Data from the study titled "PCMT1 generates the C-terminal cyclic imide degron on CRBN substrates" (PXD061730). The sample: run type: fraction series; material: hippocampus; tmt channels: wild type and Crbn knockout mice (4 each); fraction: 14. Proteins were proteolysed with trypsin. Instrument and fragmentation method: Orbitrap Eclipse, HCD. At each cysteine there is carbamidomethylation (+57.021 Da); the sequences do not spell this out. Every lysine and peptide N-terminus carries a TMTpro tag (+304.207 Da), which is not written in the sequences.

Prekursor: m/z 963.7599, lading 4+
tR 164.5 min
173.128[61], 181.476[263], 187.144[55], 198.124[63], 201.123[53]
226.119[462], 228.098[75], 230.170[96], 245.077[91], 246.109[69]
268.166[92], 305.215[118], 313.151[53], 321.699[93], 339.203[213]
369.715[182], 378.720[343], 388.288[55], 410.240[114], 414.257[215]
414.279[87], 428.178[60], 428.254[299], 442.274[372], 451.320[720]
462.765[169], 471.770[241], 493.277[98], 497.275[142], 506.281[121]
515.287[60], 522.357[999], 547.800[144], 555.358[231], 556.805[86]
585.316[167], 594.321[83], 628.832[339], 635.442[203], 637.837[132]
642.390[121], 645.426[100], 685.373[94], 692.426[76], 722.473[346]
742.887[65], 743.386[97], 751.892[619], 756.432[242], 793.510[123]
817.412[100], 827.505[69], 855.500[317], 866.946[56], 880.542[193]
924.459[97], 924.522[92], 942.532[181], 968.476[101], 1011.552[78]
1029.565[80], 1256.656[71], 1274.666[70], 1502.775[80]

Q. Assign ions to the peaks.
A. 451.320 (y1 +K); 522.357 (y2 +A); 635.442 (y3 +L); 722.473 (y4 +S); 793.510 (y5 +A); 880.542 (y6 +S); 442.274 (b1 +H); 555.358 (b2 +L); 642.390 (b3 +S); 321.699 (b3++); 756.432 (b4 +N); 378.720 (b4++); 855.500 (b5 +V); 428.254 (b5++); 942.532 (b6 +S); 471.770 (b6++); 1029.565 (b7 +S); 515.287 (b7++); 594.321 (b9++ +TG); 1274.666 (b10 +S); 637.837 (b10++); 1502.775 (b12 +ID); 751.892 (b12++); 817.412 (b13++ +M); 866.946 (b14++ +V); 924.459 (b15++ +D); 369.715 (b4-H2O++); 924.522 (b6-H2O); 462.765 (b6-H2O++); 1011.552 (b7-H2O); 506.281 (b7-H2O++); 556.805 (b8-H2O++); 585.316 (b9-H2O++); 1256.656 (b10-H2O); 628.832 (b10-H2O++); 685.373 (b11-H2O++); 742.887 (b12-H2O++); 743.386 (b12-NH3++); 414.279 (a1); 827.505 (a5); 173.128 (int LS-CO); 198.124 (int PQ-CO); 201.123 (int LS); 226.119 (int PQ); 228.098 (int STG-H2O); 245.077 (int DE); 246.109 (int STG); 313.151 (int SPQ); 339.203 (int PQL); 410.240 (int PQLA); 428.178 (int DSPQ); 305.215 (tag ion)

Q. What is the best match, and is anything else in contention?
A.
1. HLSNVSSTGSIDMVDSPQLATLADEVSASLAK (high, 99%)

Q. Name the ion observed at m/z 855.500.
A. At m/z 855.500: b5, corresponding to the first 5 residues (HLSNV), charge 1+.

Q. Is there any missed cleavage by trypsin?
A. No.

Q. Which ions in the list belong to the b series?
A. b1, b2, b3, b4, b5, b6, b7, b9, b10, b12, b13, b14 and b15.